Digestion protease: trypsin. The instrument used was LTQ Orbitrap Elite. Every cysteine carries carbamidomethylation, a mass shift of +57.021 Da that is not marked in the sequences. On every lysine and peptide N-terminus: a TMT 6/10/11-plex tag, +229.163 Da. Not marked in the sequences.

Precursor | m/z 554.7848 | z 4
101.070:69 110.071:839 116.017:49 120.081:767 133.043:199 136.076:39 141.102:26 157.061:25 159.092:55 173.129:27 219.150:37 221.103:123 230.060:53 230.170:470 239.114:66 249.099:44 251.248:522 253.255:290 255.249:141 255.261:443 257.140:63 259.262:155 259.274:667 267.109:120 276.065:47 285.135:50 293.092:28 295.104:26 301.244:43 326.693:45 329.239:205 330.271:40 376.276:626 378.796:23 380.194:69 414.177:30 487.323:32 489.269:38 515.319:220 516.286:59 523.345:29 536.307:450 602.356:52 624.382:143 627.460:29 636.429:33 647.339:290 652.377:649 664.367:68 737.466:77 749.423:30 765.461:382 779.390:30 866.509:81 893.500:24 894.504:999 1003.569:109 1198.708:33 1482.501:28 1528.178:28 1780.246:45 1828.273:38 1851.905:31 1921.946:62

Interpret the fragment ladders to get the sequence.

The neutral mass calculated from the precursor m/z 554.7848 and charge 4+ is 2215.110 Da.

y ladder, read from the C-terminal end, beginning with water plus a proton (19.018):
y1 376.276: +357.258 = K(+229.16)
y2 536.307: +160.031 = C(+57.02)
y3 664.367: +128.060 = Q
y4 779.390: +115.023 = D
From the last y ion to the intact peptide (MH+): 1436.73 = an unread stretch

b series | from N-terminus | start H+ (1.007):
b1 329.239: +328.232 = V with the terminal +229.16
b2 515.319: +186.080 = W
b3 652.377: +137.058 = H
b4 765.461: +113.084 = L/I
b5 894.504: +129.043 = E

Given the precursor mass, the b ion at 894.504 and the y ion at 779.390 break bonds that are 543.23 apart: an unread stretch

Partial sequence: VWHLE<gap 543.23>DQCK. L is written for L/I.

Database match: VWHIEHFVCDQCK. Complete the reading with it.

HFVC[Carbamidomethyl] accounts for the 543.23 gap (calc. 543.226).
Its calculated mass is 2215.107 Da, and the precursor gives 2215.110.

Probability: 0.99
Fragment matches:
imm Q	101.070
imm H	110.071
imm F	120.081
imm C(cam)	133.043
imm W	159.092
cleaved tag	230.170
internal EH-CO	239.114
internal EH-H2O	249.099
internal HF-CO	257.140
internal EH	267.109
internal CD	276.065
internal HF	285.135
a1	301.244
b3 2+	326.693
b1	329.239
y1	376.276
internal HIE	380.194
internal EHF	414.177
a2	487.323
b2	515.319
b6 2+	516.286
y2	536.307
a3	624.382
y3-NH3	647.339
b3	652.377
y3	664.367
a4	737.466
b4	765.461
y4	779.390
a5	866.509
b5	894.504